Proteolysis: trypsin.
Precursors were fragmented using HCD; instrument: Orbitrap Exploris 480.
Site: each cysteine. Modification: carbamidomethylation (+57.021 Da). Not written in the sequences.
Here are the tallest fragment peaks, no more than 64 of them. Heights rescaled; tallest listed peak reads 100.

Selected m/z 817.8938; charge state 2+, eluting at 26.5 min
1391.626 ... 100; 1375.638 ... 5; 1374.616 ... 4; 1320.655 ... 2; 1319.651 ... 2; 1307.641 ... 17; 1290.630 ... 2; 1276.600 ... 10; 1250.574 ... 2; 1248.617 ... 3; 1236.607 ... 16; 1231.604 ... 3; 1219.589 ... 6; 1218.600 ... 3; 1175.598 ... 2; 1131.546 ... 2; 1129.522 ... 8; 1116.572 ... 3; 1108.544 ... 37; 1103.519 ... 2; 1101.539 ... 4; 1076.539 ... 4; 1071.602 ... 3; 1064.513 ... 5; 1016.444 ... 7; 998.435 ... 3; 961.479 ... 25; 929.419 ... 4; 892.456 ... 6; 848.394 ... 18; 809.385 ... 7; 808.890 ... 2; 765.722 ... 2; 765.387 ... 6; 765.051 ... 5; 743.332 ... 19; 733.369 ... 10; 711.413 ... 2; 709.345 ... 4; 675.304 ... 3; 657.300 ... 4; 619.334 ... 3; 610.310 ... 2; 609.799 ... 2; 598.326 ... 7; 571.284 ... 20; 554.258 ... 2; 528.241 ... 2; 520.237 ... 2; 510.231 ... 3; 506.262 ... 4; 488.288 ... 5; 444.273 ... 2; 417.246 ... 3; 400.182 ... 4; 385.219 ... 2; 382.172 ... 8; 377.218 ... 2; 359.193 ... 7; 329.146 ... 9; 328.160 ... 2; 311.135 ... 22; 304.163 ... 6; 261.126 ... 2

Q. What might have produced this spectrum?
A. RVEADGDWSLFDPK [very strong]

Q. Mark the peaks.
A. 359.193 is y3, 385.219 is b3, 506.262 is y4, 554.258 is b5-NH3, 571.284 is b5, 743.332 is b7, 808.890 is p-H2O++, 809.385 is p-NH3++, 892.456 is y7, 929.419 is b8, 998.435 is b9-H2O, 1016.444 is b9, 1064.513 is y9, 1101.539 is a10, 1129.522 is b10, 1250.574 is y11, 1276.600 is b11, 1391.626 is b12

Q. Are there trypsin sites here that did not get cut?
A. The count is 1, after R1.